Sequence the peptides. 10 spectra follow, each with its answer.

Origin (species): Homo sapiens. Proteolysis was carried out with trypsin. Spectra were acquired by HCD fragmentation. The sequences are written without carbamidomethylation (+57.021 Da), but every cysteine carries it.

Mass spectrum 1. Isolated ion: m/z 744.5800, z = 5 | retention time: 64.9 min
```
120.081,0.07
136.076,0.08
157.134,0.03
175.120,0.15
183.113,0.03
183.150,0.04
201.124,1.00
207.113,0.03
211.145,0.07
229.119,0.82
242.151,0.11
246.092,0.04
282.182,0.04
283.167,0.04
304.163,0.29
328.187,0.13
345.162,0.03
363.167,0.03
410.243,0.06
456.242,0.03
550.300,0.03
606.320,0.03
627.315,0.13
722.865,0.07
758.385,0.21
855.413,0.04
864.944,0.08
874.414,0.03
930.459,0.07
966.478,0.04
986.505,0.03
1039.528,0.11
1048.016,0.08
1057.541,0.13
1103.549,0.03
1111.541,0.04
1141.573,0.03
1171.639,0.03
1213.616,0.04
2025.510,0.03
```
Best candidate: DLVPLAQGTM(+15.99)TGLAIQYAMNVAFSVAEGARPPEER - 85%
Chemical formula: C162H260N44O52S2
Ions assigned:
201.124,a2
229.119,b2
304.163,y2
758.385,y14^2+
175.120,y1
627.315,y5
328.187,b3
242.151,int. IQ
136.076,imm. Y
864.944,y16^2+
120.081,imm. F
722.865,y13^2+
211.145,int. PL
930.459,y17^2+
410.243,int. PLAQ
1111.541,y10
282.182,int. PLA
246.092,int. MN
183.150,int. PL-CO
456.242,y8^2+
363.167,int. QYA
345.162,int. MNV

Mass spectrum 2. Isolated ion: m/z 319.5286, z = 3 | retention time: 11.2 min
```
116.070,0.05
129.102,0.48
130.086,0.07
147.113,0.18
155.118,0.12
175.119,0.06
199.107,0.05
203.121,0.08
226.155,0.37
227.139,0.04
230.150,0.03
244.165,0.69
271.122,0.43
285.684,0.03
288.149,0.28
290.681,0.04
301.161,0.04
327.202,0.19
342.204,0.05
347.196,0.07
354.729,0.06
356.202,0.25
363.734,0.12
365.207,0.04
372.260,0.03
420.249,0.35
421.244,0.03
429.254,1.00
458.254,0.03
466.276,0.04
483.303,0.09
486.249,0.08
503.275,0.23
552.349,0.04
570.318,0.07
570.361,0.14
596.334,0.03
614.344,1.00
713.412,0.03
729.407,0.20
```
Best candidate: VMRPTKPK - 99%
Chemical formula: C42H77N13O10S
Ions assigned:
429.254,y7^2+
244.165,y2
129.102,y1-H2O
226.155,y2-H2O
420.249,y7-H2O^2+
288.149,int. MR
327.202,int. PTK
147.113,y1
570.361,y5
363.734,y6^2+
483.303,int. RPTK
203.121,a2
486.249,int. MRPT
130.086,y1-NH3
354.729,y6-H2O^2+
199.107,int. PT
552.349,y5-H2O
227.139,y2-NH3
285.684,y5^2+
372.260,y3
230.150,int. TK
713.412,b6

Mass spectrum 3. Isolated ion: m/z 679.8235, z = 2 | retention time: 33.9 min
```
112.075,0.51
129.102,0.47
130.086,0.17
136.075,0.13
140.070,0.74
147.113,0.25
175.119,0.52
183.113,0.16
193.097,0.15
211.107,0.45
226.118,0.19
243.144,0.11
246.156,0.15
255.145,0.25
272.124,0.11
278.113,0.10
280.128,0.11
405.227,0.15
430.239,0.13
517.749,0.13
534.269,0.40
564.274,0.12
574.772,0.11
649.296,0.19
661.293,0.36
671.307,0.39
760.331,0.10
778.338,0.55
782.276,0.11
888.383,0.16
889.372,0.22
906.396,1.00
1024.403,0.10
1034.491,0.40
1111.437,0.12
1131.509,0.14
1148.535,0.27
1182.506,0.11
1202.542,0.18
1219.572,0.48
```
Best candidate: (+42.01)-PANKQEDEVMR - 99%
Chemical formula: C55H91N17O21S
Ions assigned:
906.396,y7
140.070,b1
778.338,y6
175.119,y1
112.075,a1
1219.572,y10
211.107,b2
534.269,y4
1034.491,y8
671.307,parent-NH3^2+
1148.535,y9
889.372,y7-NH3
649.296,y5
1202.542,y10-NH3
888.383,y7-H2O
183.113,a2
405.227,y3
193.097,b2-H2O
1131.509,y9-NH3
517.749,y8^2+
564.274,b5-NH3
243.144,int. NK
574.772,y9^2+
760.331,y6-H2O

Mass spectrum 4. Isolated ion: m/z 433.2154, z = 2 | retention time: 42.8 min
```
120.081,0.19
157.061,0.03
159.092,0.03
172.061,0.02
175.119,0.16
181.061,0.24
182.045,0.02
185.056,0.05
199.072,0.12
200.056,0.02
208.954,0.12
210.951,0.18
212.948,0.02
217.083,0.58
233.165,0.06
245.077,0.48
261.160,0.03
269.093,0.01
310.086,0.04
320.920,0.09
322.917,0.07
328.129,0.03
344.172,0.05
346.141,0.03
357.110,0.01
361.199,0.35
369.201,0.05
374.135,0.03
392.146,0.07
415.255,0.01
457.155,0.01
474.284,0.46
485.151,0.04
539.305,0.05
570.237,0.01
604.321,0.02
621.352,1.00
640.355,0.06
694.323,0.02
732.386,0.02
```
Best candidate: DEFLWR - 90%
Chemical formula: C41H56N10O11
Ions assigned:
621.352,y4
217.083,a2
245.077,b2
474.284,y3
361.199,y2
120.081,imm. F
175.119,y1
392.146,b3
233.165,int. FL-CO
344.172,y2-NH3
261.160,int. FL
159.092,imm. W
374.135,b3-H2O
604.321,y4-NH3
732.386,y5-H2O

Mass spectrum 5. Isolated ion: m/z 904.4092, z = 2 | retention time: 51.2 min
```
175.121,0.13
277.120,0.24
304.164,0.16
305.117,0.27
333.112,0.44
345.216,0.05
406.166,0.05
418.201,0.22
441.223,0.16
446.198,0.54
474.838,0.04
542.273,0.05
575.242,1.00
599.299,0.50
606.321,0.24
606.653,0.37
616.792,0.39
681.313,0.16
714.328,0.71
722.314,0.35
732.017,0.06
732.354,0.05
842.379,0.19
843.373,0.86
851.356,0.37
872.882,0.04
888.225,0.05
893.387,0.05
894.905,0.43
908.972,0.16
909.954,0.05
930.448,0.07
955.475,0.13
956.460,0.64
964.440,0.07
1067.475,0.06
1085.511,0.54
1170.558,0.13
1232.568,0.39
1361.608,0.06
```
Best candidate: (+42.01)-EYLEFEIENGTHER - 90%
Chemical formula: C79H114N20O29
Ions assigned:
599.299,y5
842.379,y7
441.223,y3
304.164,y2
175.121,y1
955.475,y8
1067.475,y9-NH3
542.273,y4

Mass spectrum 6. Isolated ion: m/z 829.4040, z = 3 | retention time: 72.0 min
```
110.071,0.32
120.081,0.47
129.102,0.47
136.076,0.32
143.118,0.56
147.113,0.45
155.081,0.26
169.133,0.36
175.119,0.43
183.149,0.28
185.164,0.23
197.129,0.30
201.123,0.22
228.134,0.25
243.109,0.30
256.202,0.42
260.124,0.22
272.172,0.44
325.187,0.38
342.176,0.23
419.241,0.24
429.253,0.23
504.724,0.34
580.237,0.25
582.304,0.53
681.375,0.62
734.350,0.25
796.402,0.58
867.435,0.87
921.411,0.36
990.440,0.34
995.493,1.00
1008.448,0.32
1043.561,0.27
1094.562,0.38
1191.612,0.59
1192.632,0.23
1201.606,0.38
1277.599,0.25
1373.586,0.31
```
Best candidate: (+42.01)-LDDGHLNNSLSSPVQADVYFPR - 99%
Chemical formula: C109H164N30O37
Ions assigned:
995.493,y8
867.435,y7
681.375,y5
1191.612,y10
796.402,y6
582.304,y4
120.081,imm. F
272.172,y2
175.119,y1
325.187,int. PVQ
1094.562,y9
921.411,b8
169.133,int. PV-CO
504.724,b9^2+
990.440,b9-H2O
1008.448,b9
136.076,imm. Y
110.071,imm. H
197.129,int. PV
228.134,int. LN
580.237,b5
419.241,y3
342.176,int. LNN
201.123,int. SL

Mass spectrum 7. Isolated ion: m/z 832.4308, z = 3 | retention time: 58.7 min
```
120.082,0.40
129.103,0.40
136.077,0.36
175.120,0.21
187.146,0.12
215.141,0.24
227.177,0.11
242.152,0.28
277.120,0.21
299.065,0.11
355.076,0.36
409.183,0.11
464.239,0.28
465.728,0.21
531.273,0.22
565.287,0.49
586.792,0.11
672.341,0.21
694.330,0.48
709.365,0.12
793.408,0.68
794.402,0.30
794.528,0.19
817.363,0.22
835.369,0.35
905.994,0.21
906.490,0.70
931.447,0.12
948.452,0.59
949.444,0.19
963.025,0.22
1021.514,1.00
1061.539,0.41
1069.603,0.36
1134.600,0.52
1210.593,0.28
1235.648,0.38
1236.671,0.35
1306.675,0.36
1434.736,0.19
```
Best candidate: SAKDNSMTLLQATLDIVETETSK - 99%
Chemical formula: C104H179N27O41S
Ions assigned:
1021.514,y9
906.490,y8
793.408,y7
948.452,b9
1134.600,y10
565.287,y5
694.330,y6
1061.539,b10
129.103,y1-H2O
1235.648,y11
1306.675,y12
835.369,b8
242.152,int. LQ
464.239,y4
215.141,int. TL
531.273,b10^2+
817.363,b8-H2O
465.728,b9-H2O^2+
672.341,b13-H2O^2+
1434.736,y13
709.365,y13-NH3^2+
187.146,int. TL-CO
227.177,int. LL
409.183,b8-H2O^2+
586.792,b11-NH3^2+

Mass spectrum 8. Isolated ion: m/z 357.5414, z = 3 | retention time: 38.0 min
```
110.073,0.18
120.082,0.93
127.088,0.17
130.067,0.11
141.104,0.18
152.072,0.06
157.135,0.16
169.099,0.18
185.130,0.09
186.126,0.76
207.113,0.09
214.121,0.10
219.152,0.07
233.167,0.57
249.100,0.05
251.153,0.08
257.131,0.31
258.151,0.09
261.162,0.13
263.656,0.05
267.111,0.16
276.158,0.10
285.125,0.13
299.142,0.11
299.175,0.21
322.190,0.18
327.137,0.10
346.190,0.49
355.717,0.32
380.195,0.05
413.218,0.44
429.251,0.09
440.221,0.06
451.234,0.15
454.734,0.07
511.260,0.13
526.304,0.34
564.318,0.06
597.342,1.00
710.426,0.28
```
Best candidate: NVFLALHEK - 99%
Chemical formula: C50H79N13O13
Ions assigned:
597.342,y5
120.082,imm. F
186.126,a2
233.167,int. FL-CO
413.218,y3
526.304,y4
355.717,y6^2+
710.426,y6
299.175,y5^2+
110.073,imm. H
322.190,int. ALH
267.111,int. HE
157.135,int. LA-CO
451.234,int. ALHE
261.162,int. FL
214.121,b2
276.158,y2
207.113,y3^2+
429.251,y7^2+
258.151,y2-H2O
185.130,int. LA
251.153,int. LH
263.656,y4^2+
380.195,int. LHE
249.100,int. HE-H2O

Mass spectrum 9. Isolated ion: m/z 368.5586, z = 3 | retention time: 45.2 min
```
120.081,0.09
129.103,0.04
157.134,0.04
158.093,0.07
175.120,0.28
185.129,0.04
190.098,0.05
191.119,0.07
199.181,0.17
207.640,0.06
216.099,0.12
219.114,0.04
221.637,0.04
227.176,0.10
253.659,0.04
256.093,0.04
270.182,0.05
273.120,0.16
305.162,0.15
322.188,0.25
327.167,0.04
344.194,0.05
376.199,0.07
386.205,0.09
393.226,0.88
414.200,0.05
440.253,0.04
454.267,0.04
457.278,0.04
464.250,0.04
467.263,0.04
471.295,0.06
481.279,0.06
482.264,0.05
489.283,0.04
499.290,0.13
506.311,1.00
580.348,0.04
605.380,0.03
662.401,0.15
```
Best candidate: LLSQGVIAFR - 99%
Chemical formula: C51H86N14O13
Ions assigned:
506.311,y4
393.226,y3
175.120,y1
322.188,y2
199.181,a2
273.120,int. SQG
305.162,y2-NH3
662.401,y6
499.290,b5
216.099,int. SQ
227.176,b2
386.205,int. LSQG
120.081,imm. F
191.119,int. AF-CO
376.199,y3-NH3
158.093,y1-NH3
481.279,b5-H2O
471.295,a5
270.182,int. GVI
482.264,b5-NH3
185.129,int. IA
253.659,y4^2+
489.283,y4-NH3
219.114,int. AF
157.134,int. IA-CO
580.348,b6-H2O
605.380,y5

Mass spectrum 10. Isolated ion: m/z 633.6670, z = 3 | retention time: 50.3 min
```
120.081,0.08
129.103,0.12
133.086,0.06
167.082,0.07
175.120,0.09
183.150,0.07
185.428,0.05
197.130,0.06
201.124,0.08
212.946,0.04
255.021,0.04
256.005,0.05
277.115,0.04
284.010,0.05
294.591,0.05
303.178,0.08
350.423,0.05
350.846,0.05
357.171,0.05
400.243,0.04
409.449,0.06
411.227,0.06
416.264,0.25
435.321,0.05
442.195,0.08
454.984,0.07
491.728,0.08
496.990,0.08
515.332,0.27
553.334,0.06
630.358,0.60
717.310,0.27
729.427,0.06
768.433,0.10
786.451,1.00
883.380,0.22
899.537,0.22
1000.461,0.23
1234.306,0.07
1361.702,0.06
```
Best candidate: YPNPMNPSVLGVDVLQR - 99%
Chemical formula: C84H135N23O25S
Ions assigned:
786.451,y7
630.358,y5
515.332,y4
717.310,b6
416.264,y3
1000.461,b9
899.537,y8
883.380,b8-H2O
768.433,y7-H2O
175.120,y1
303.178,y2
729.427,y6
553.334,int. PSVLGV